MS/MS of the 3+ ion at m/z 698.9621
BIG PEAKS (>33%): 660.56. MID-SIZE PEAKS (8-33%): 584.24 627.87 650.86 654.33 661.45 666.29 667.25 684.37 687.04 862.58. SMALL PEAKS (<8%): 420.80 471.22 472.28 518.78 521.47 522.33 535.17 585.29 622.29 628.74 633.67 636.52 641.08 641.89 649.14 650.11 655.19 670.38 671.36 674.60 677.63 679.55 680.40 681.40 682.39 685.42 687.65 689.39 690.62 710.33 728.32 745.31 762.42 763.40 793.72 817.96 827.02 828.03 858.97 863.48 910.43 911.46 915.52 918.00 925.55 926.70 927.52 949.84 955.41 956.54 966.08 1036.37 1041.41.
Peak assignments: y9++ (584.24); prec-H3PO4+++ (666.29); y6-H3PO4 or y11++ (684.37); b6 (728.32); y14++ (862.58); y8 (1036.37)
Top hit: ELEAERSLMSS(+79.97)PEDLT(+79.97)K
Assignment confidence: 45%
Other candidates: ELEAERSLMS(+79.97)S(+79.97)PEDLTK [25%]; ELEAERSLMS(+79.97)SPEDLT(+79.97)K [20%]
Positional isomers that this scan does not fully resolve.

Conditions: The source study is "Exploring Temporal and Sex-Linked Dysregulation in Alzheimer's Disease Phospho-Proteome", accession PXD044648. Sample from Mus musculus. Sample conditions: material: hippocampus; time: 9 months of age; extract: TiO2-enriched phosphopeptides. Cleaved with trypsin. Mass spectrometer: LTQ Orbitrap Elite. Fragmentation method: CID. Fragments were measured at unit resolution, so match them within 0.5 m/z.